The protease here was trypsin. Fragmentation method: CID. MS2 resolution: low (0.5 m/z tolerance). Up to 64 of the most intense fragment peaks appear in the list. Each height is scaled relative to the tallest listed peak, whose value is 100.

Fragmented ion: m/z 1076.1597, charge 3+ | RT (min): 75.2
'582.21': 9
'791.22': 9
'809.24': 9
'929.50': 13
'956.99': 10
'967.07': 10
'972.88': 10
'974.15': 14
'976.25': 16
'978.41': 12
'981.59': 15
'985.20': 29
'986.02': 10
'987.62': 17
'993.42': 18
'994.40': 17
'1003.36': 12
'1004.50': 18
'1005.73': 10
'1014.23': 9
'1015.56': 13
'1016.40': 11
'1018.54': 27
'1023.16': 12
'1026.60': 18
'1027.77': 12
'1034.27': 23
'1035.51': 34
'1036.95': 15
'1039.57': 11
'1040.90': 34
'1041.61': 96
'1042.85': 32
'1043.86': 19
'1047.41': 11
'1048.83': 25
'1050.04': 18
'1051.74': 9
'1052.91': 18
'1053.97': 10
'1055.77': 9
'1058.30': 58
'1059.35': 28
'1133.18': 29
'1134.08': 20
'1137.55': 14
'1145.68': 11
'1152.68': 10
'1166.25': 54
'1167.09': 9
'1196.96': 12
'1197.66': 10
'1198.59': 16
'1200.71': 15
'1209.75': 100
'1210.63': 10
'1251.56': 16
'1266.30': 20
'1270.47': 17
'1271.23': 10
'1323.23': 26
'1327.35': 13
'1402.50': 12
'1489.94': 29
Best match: TFSDMNISGTGFGSGSGLSGIGADMDSFASKPK (confidence 0.90)
Modifications: none; Elemental formula: C137H212N36O50S2; Bond coverage: 11 of 32; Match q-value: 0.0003; Precursor neutral mass: 3225.457 Da; Stretches of unproven order: T1-F2, S3-M5, T10-G11, G13-S14, G15-I21, G22-A23, D24-K33
Identified fragments:
b5	582.21
b7	809.24
y21²⁺	985.20
b21²⁺	987.62
b23²⁺	1051.74
y22²⁺	1058.30
y24²⁺	1137.55
y25²⁺	1166.25
y26²⁺	1209.75
y27²⁺	1266.30
y28²⁺	1323.23
b14	1402.50
y31²⁺	1489.94